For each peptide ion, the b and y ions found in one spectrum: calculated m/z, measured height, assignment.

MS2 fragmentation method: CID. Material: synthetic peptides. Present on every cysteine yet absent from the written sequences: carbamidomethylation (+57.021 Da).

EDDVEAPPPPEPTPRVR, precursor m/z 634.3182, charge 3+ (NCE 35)
-----
Ion at 360.104, int. 30 [b3]
Ion at 363.224, int. 20 [y6²⁺]
Ion at 459.172, int. 70 [b4]
Ion at 476.272, int. 10 [y8²⁺]
Ion at 524.799, int. 50 [y9²⁺]
Ion at 573.325, int. 50 [y10²⁺]
Ion at 588.215, int. 80 [b5]
Ion at 621.851, int. 999 [y11²⁺]
Ion at 657.370, int. 500 [y12²⁺]
Ion at 659.252, int. 320 [b6]
Ion at 721.891, int. 460 [y13²⁺]
Ion at 756.305, int. 20 [b7]
Ion at 771.425, int. 40 [y14²⁺]
Ion at 828.939, int. 40 [y15²⁺]
-----

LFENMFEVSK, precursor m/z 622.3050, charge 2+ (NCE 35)
-----
Ion at 234.145, int. 120 [y2]
Ion at 261.160, int. 200 [b2]
Ion at 333.213, int. 70 [y3]
Ion at 390.202, int. 50 [b3]
Ion at 462.256, int. 140 [y4]
Ion at 492.229, int. 30 [y8²⁺]
Ion at 504.245, int. 50 [b4]
Ion at 565.763, int. 100 [y9²⁺]
Ion at 609.324, int. 260 [y5]
Ion at 635.286, int. 70 [b5]
Ion at 740.365, int. 120 [y6]
Ion at 782.354, int. 50 [b6]
Ion at 854.408, int. 360 [y7]
Ion at 911.397, int. 40 [b7]
Ion at 983.450, int. 999 [y8]
Ion at 1010.465, int. 80 [b8]
Ion at 1097.497, int. 30 [b9]
Ion at 1130.519, int. 80 [y9]
-----

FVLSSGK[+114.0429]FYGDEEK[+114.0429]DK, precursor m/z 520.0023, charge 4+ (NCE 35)
-----
Ion at 247.144, int. 130 [b2]
Ion at 262.140, int. 30 [y2]
Ion at 293.135, int. 20 [y6³⁺]
Ion at 317.164, int. 10 [y4²⁺]
Ion at 360.228, int. 20 [b3]
Ion at 381.685, int. 20 [y5²⁺]
Ion at 415.519, int. 30 [y9³⁺]
Ion at 417.229, int. 20 [b7²⁺]
Ion at 439.199, int. 20 [y6²⁺]
Ion at 447.260, int. 20 [b4]
Ion at 467.709, int. 40 [y7²⁺]
Ion at 490.764, int. 20 [b8²⁺]
Ion at 496.232, int. 20 [y10³⁺]
Ion at 504.278, int. 80 [y3]
Ion at 534.292, int. 10 [b5]
Ion at 544.250, int. 40 [y12³⁺]
Ion at 549.241, int. 70 [y8²⁺]
Ion at 572.295, int. 10 [b9²⁺]
Ion at 573.260, int. 80 [y13³⁺]
Ion at 591.314, int. 10 [b6]
Ion at 600.806, int. 20 [b10²⁺]
Ion at 610.955, int. 999 [y14³⁺]
Ion at 622.775, int. 80 [y9²⁺]
Ion at 633.320, int. 50 [y4]
Ion at 643.978, int. 50 [y15³⁺]
Ion at 658.320, int. 40 [b11²⁺]
Ion at 722.841, int. 20 [b12²⁺]
Ion at 743.844, int. 10 [y10²⁺]
Ion at 762.363, int. 10 [y5]
Ion at 772.355, int. 20 [y11²⁺]
Ion at 787.362, int. 10 [b13²⁺]
Ion at 815.871, int. 90 [y12²⁺]
Ion at 833.452, int. 10 [b7]
Ion at 859.387, int. 110 [y13²⁺]
Ion at 934.411, int. 20 [y7]
-----

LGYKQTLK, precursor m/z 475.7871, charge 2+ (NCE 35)
-----
Ion at 147.113, int. 120 [y1]
Ion at 171.113, int. 50 [b2]
Ion at 260.197, int. 50 [y2]
Ion at 309.203, int. 20 [y5²⁺]
Ion at 334.176, int. 30 [b3]
Ion at 346.192, int. 30 [b6²⁺]
Ion at 361.245, int. 100 [y3]
Ion at 390.734, int. 569 [y6²⁺]
Ion at 402.734, int. 40 [b7²⁺]
Ion at 419.245, int. 999 [y7²⁺]
Ion at 462.271, int. 70 [b4]
Ion at 489.303, int. 160 [y4]
Ion at 590.330, int. 90 [b5]
Ion at 617.398, int. 280 [y5]
Ion at 691.377, int. 140 [b6]
Ion at 780.461, int. 160 [y6]
Ion at 804.461, int. 400 [b7]
Ion at 837.483, int. 180 [y7]
-----

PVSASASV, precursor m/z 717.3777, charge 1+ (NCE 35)
-----
Ion at 276.155, int. 32 [y3]
Ion at 284.160, int. 177 [b3]
Ion at 355.198, int. 370 [b4]
Ion at 363.187, int. 48 [y4]
Ion at 434.225, int. 145 [y5]
Ion at 442.230, int. 500 [b5]
Ion at 513.267, int. 919 [b6]
Ion at 521.257, int. 338 [y6]
Ion at 600.299, int. 999 [b7]
Ion at 620.325, int. 32 [y7]
-----

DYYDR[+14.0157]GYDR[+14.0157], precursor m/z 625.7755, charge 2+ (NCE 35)
-----
Ion at 189.135, int. 110 [y1]
Ion at 279.098, int. 20 [b2]
Ion at 347.685, int. 340 [y5²⁺]
Ion at 405.199, int. 10 [y6²⁺]
Ion at 467.225, int. 10 [y3]
Ion at 486.730, int. 20 [y7²⁺]
Ion at 524.246, int. 90 [y4]
Ion at 531.712, int. 10 [b8²⁺]
Ion at 568.262, int. 999 [y8²⁺]
Ion at 727.305, int. 20 [b5]
Ion at 784.326, int. 10 [b6]
Ion at 947.389, int. 100 [b7]
Ion at 1062.416, int. 460 [b8]
-----